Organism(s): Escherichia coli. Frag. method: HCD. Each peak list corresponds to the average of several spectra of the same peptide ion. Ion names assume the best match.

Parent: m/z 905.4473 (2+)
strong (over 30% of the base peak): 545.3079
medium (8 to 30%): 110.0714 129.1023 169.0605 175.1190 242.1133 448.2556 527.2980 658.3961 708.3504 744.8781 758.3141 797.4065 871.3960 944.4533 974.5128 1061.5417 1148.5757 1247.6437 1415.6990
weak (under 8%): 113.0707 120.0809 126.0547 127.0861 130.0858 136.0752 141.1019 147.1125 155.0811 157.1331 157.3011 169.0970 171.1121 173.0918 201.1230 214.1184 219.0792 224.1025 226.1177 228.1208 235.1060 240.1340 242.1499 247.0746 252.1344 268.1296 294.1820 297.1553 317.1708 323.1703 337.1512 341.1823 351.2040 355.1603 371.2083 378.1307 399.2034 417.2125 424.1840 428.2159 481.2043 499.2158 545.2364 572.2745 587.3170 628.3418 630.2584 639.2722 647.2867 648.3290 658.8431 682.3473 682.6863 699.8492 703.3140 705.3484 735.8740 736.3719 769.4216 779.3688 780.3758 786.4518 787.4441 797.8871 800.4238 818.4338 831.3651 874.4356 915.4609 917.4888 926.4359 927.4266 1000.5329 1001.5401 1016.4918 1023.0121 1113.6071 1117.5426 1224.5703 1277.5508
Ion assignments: 147.1125 = y1, 294.1820 = y2, 351.2040 = y3, 448.2556 = y4, 545.3079 = y5, 658.3961 = y6, 786.4518 = y7, 917.4888 = y8, 974.5128 = y9, 1061.5417 = y10, 1148.5757 = y11, 1247.6437 = y12, 129.1023 = y1-H2O, 130.0858 = y1-NH3, 769.4216 = y7-NH3, 658.8431 = y13-H2O 2+, 240.1340 = b2-H2O, 341.1823 = b3-CH4SO, 545.2364 = b5-H2O, 252.1344 = internal-PPG, 399.2034 = internal-PPGF, 120.0809 = Imm-F, 787.4441 = y7 isotope
Leading candidate: EKM[Oxidation]ASVSSGMQLPPGFK (prob. 0.99)
Backbone bonds with an ion: 12 of 16 | Protein match: Nucleoid-associated protein YbaB (ybaB, P0A8B5) | Order not shown by the fragments: E1-S5